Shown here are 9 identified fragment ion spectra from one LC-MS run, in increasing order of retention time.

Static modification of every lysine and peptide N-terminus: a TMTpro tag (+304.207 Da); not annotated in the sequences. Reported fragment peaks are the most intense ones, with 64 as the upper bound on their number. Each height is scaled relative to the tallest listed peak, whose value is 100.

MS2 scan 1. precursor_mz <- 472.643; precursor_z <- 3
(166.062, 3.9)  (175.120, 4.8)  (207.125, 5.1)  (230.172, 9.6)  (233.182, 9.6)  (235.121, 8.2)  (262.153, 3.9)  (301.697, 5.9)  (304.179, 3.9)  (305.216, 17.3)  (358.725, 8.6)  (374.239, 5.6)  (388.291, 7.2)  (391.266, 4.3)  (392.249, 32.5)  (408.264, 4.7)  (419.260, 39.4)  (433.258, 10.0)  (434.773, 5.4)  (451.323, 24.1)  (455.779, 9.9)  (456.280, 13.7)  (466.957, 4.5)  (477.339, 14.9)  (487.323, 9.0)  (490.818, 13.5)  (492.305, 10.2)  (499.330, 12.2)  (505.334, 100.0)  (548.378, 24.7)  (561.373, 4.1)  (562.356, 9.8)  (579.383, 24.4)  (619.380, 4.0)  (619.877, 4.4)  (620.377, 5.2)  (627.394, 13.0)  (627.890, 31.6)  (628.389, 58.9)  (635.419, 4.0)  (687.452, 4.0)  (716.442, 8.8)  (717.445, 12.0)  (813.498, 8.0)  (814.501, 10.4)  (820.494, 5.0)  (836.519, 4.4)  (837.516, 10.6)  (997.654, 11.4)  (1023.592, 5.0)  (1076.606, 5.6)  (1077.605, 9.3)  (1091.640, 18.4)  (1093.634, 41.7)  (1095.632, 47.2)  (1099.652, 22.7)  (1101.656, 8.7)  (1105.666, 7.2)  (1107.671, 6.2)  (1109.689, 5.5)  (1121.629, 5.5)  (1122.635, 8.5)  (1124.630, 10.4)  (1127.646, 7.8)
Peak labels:
y1 +K 451.32
y2 +P 548.38
y6 997.65
y6(2+) 499.33
b1 +N 419.26
b5(2+) 434.77
y3-NH3 687.45
y6-NH3(2+) 490.82
a1 391.27
intact tag 305.22
Hits:
1. NPPVRPK (0.85)

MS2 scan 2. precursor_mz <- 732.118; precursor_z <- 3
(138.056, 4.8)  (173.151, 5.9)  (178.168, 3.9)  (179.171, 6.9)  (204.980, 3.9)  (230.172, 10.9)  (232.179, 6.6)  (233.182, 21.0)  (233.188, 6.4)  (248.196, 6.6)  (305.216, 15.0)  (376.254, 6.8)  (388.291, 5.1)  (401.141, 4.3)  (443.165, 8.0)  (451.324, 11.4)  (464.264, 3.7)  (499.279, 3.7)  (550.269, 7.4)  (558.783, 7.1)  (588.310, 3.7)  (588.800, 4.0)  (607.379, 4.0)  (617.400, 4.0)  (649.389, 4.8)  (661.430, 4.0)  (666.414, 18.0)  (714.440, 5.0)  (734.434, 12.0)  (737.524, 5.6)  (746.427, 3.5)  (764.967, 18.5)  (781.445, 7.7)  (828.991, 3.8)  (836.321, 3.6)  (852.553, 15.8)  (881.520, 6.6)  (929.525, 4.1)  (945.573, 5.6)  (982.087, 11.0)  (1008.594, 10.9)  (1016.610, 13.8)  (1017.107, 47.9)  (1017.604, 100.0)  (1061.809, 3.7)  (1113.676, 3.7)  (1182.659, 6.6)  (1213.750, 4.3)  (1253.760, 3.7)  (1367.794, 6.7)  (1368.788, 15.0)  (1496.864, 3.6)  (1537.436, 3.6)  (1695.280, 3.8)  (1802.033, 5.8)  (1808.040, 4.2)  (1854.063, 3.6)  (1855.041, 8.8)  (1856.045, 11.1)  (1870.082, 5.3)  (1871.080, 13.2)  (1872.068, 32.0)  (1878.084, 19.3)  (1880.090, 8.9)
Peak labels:
y1 +K 451.32
y3 +QS 666.41
y4 +D 781.45
y5 +K 1213.75
y5(2+) 607.38
b1 +K 737.52
b2 +D 852.55
b5(2+) +EKD 764.97
b6(2+) +Q 828.99
y3-NH3 649.39
intact tag 305.22
Hits:
1. KDEKDQSK (0.90)

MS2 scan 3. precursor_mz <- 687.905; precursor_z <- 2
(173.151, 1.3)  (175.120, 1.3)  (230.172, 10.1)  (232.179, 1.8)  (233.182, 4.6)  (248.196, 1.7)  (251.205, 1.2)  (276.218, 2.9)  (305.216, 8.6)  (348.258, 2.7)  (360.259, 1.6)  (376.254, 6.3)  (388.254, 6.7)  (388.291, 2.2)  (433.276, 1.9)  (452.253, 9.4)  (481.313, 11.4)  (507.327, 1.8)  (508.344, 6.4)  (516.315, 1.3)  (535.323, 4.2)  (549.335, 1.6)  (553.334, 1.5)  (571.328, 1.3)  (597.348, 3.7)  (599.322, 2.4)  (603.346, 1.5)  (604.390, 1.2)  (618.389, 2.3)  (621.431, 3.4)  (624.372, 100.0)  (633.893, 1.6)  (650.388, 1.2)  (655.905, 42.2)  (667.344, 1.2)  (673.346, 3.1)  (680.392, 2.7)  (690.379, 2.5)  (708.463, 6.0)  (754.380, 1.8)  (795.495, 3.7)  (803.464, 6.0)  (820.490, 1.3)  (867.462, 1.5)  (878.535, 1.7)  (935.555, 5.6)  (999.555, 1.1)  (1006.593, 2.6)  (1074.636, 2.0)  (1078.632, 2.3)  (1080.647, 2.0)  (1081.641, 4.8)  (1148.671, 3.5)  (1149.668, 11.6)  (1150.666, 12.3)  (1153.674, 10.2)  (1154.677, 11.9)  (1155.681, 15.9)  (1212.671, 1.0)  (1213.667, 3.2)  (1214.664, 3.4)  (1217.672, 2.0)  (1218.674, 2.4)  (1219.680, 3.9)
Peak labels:
y2 +KG 508.34
y3 +L 621.43
y4 +S 708.46
y5 +S 795.50
y7 +GM[Oxidation] 999.56
b1 +A 376.25
b2 +G 433.28
b4 +M[Oxidation]S 667.34
b5 +S 754.38
b6 +L 867.46
b7(2+) +K 650.39
y6-CH4SO 878.54
y7-CH4SO 935.56
b3-CH4SO 516.32
b4-CH4SO 603.35
b5-CH4SO 690.38
b6-CH4SO 803.46
a1 348.26
precursor-CH4SO(2+) 655.91
intact tag 305.22
Hits:
1. AGM[Oxidation]SSLKG (0.90)

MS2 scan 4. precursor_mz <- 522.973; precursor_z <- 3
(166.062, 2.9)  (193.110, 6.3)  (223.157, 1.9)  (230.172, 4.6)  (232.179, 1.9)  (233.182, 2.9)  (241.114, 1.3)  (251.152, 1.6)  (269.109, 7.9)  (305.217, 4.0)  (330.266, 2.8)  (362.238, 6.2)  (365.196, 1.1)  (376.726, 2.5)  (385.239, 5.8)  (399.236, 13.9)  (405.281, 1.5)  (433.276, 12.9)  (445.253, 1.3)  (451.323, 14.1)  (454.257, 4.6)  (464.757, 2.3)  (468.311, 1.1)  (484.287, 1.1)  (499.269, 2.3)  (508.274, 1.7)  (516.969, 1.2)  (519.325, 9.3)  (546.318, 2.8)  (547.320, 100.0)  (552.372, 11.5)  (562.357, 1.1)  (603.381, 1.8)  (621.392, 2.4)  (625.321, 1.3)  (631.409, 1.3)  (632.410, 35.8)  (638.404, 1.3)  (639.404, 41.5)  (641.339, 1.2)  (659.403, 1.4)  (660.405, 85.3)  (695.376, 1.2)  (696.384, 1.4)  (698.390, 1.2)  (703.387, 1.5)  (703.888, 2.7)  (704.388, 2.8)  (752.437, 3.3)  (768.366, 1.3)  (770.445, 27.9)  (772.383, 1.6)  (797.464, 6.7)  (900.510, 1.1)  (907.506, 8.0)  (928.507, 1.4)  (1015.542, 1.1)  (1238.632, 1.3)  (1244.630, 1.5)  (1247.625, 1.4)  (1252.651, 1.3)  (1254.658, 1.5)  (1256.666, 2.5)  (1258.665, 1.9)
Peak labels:
y1 +K 451.32
y2 +T 552.37
y3 +S 639.40
y4 +M 770.45
y5 +H 907.51
y5(2+) 454.26
b1 +G 362.24
b2 +A 433.28
b3 +N 547.32
b4 +I 660.41
b5 +H 797.46
b5(2+) 399.24
b6 +M 928.51
b6(2+) 464.76
b7 +S 1015.54
b7(2+) 508.27
y3-H2O 621.39
y4-H2O 752.44
y5-H2O(2+) 445.25
b7-H2O(2+) 499.27
a2 405.28
a3 519.33
a4 632.41
a6 900.51
precursor-H2O(3+) 516.97
int. IH-CO 223.16
int. HM-CO 241.11
int. IH 251.15
int. HM 269.11
int. NIH 365.20
intact tag 305.22
Hits:
1. GANIHMSTK (0.99)

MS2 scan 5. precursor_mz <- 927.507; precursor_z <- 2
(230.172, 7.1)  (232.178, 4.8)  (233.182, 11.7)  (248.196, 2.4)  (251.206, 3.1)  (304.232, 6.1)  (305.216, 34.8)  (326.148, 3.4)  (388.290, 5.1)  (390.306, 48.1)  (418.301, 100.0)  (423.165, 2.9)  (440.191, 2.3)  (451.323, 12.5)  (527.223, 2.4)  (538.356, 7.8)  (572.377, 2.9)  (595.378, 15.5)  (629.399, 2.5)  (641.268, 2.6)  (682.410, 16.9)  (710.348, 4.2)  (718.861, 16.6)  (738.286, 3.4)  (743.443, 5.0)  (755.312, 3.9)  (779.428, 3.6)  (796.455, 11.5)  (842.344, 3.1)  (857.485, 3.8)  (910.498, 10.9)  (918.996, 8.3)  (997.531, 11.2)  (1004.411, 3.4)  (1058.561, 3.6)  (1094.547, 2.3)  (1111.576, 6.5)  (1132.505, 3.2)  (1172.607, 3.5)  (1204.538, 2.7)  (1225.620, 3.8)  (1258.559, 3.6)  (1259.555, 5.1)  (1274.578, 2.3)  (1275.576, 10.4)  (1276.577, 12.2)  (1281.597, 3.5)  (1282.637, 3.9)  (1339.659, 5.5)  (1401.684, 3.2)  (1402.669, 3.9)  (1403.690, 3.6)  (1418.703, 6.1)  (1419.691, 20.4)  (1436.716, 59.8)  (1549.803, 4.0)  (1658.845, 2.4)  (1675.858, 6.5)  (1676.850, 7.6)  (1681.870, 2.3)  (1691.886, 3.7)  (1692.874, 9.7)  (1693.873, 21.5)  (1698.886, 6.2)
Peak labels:
y1 +K 451.32
y2 +S 538.36
y3 +G 595.38
y4 +S 682.41
y5 +N 796.46
y6 +N 910.50
y7 +S 997.53
y8 +N 1111.58
y9 +N 1225.62
y10 +G 1282.64
y11 +G 1339.66
y12 +P 1436.72
y12(2+) 718.86
b1 +L 418.30
b3 +PG 572.38
b4 +G 629.40
b5 +N 743.44
b6 +N 857.49
b8 +SN 1058.56
b9 +N 1172.61
b12 +SGS 1403.69
y5-NH3 779.43
y8-NH3 1094.55
y12-H2O 1418.70
y12-NH3 1419.69
y12-NH3(2+) 710.35
a1 390.31
precursor-NH3(2+) 919.00
int. PGGN 326.15
int. PGGNN 440.19
int. PGGNNS 527.22
intact tag 305.22
Hits:
1. LPGGNNSNNSGSK (0.99)

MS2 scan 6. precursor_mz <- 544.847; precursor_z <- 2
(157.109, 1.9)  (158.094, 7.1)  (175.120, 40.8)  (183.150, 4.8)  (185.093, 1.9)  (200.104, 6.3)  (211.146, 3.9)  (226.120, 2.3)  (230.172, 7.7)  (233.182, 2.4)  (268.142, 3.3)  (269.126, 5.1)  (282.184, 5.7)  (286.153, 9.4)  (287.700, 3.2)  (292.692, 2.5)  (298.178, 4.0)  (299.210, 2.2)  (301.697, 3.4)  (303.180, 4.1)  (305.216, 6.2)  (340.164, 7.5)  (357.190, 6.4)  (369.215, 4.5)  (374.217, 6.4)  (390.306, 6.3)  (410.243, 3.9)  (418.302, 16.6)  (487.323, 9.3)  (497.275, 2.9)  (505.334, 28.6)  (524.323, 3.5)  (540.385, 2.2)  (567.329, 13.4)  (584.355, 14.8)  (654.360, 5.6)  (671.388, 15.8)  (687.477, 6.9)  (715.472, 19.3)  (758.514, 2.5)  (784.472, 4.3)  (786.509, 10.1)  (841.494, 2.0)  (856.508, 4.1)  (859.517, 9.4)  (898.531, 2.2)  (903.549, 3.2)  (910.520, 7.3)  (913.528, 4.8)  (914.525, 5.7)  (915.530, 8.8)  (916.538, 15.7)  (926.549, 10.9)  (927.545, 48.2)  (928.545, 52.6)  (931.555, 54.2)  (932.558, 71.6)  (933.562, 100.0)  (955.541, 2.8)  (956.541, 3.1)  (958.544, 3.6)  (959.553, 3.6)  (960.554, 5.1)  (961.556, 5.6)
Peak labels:
y1 +R 175.12
y2 +Q 303.18
y3 +A 374.22
y5 +PL 584.36
y6 +S 671.39
b1 +L 418.30
b2 +S 505.33
b4 +PL 715.47
b5 +A 786.51
y1-H2O 157.11
y1-NH3 158.09
y2-NH3 286.15
y3-NH3 357.19
y5-NH3 567.33
y6-NH3 654.36
b2-H2O 487.32
a1 390.31
a4 687.48
a5 758.51
int. PLA 282.18
int. SPL 298.18
int. SPLA 369.22
int. PLAQ 410.24
intact tag 305.22
Hits:
1. LSPLAQR (0.99)

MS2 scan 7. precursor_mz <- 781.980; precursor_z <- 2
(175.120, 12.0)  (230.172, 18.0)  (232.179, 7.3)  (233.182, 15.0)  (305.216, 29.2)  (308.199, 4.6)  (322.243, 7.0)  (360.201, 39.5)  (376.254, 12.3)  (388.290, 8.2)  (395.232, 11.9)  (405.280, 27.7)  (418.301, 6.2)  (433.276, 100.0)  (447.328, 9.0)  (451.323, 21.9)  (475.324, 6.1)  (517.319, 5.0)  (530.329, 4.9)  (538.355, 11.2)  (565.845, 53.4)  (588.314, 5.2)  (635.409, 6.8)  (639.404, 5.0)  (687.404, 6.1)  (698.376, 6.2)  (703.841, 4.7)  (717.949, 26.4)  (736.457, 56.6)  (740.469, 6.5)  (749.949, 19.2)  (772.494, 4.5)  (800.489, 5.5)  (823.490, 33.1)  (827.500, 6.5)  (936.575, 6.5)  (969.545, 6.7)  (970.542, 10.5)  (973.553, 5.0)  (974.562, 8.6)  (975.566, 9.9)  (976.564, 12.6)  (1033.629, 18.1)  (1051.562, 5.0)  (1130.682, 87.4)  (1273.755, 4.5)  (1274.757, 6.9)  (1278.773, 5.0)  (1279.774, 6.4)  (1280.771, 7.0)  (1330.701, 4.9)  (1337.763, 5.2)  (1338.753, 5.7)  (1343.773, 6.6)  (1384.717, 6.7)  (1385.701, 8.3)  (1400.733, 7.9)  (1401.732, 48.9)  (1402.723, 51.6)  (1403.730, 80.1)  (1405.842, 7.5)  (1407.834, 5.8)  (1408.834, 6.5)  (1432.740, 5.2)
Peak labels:
y1 +K 451.32
y2 +S 538.36
y3 +T 639.40
y4 +P 736.46
y5 +S 823.49
y6 +I 936.58
y7 +P 1033.63
y7(2+) 517.32
y8 +P 1130.68
y8(2+) 565.85
b1 +Q 433.28
b2 +P 530.33
b4 +PI 740.47
b5 +S 827.50
a1 405.28
int. PPI 308.20
int. PPIS 395.23
intact tag 305.22
Hits:
1. QPPISPTSK (0.99)

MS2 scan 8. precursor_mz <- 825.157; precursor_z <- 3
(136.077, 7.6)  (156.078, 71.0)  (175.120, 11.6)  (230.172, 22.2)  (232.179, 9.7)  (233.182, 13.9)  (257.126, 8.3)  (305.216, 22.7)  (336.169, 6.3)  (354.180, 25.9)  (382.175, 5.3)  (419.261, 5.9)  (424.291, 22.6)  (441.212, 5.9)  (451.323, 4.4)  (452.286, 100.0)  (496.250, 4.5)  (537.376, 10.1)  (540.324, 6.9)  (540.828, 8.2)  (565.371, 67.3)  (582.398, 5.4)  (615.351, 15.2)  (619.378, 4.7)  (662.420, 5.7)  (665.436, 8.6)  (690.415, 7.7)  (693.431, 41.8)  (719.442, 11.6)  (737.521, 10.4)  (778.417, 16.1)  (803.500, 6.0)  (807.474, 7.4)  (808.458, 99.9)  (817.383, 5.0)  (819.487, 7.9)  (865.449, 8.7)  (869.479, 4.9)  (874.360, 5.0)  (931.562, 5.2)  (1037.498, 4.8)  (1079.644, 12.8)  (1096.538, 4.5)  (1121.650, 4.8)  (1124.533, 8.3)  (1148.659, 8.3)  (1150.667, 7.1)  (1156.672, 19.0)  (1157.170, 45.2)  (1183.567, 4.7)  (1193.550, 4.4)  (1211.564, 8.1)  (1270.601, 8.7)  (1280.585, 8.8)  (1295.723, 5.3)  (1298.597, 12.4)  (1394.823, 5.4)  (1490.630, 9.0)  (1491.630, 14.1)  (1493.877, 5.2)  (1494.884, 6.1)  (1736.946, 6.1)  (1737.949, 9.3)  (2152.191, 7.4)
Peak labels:
y1 +R 175.12
y4(2+) +ETK 419.26
y6 +LE 1079.64
y6(2+) 540.32
y8 +TD 1295.72
y13 1736.95
b1 +K 737.52
b8 1394.82
precursor-NH3(3+) 819.49
intact tag 305.22
y6(2+) iso1 540.83
y13 iso1 1737.95
Hits:
1. KGPSTVTDLEETKR (0.90)
Apparently also in the isolation window: NVTAIQGPGGK [z=2] - y1 451.32, b3 619.38, y4 662.42, b4 690.42, y5 719.44, b5 803.50, b6 931.56

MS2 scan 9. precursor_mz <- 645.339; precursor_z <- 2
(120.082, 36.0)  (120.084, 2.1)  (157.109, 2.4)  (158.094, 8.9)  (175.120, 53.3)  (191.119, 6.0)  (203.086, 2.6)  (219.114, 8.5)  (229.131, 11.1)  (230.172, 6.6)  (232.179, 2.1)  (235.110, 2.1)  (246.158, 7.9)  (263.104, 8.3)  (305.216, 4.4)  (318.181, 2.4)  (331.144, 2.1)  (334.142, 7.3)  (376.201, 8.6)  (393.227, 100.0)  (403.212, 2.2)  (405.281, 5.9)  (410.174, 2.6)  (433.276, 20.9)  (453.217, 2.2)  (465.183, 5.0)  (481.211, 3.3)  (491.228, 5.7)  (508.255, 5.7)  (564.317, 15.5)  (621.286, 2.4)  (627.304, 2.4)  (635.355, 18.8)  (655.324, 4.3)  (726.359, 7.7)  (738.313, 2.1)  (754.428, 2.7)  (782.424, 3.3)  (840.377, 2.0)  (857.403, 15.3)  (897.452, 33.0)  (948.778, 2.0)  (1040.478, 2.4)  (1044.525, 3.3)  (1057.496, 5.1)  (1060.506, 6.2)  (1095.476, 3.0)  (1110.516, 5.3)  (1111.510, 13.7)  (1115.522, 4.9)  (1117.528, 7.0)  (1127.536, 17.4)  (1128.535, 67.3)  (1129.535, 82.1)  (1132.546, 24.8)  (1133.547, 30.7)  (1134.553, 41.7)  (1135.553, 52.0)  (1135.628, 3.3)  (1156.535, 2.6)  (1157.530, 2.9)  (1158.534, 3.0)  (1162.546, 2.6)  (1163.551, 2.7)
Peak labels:
y1 +R 175.12
y2 +A 246.16
y3 +F 393.23
y4 +D 508.26
y5 +F 655.32
y6 +A 726.36
y7 +M 857.40
b1 +Q 433.28
b2 +M 564.32
b3 +A 635.36
b4 +F 782.42
b5 +D 897.45
b6 +F 1044.53
y1-H2O 157.11
y1-NH3 158.09
y2-NH3 229.13
y3-NH3 376.20
y4-NH3 491.23
y7-NH3 840.38
a1 405.28
a4 754.43
int. AF-CO 191.12
int. MA 203.09
int. AF 219.11
int. FD-CO 235.11
int. FD 263.10
int. AFD 334.14
int. FDF 410.17
int. MAFD 465.18
int. AFDF 481.21
immonium F 120.08
intact tag 305.22
Hits:
1. QMAFDFAR (0.99)

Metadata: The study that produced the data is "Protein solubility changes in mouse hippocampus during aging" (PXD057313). The sample originates from Mus musculus. Hippocampal tissue fractions run on short gels, in-gel trypsin digestion, TMT18-plex labelling, pooled, basic pH RP fractionation, nano C18 90 min gradient LC-MS/MS on Orbitrap Exploris 480, data-dependent HCD. Experimental condition: run type: fraction series; material: hippocampus; fraction: 1. Cleavage enzyme: trypsin. These are HCD spectra acquired on Orbitrap Exploris 480.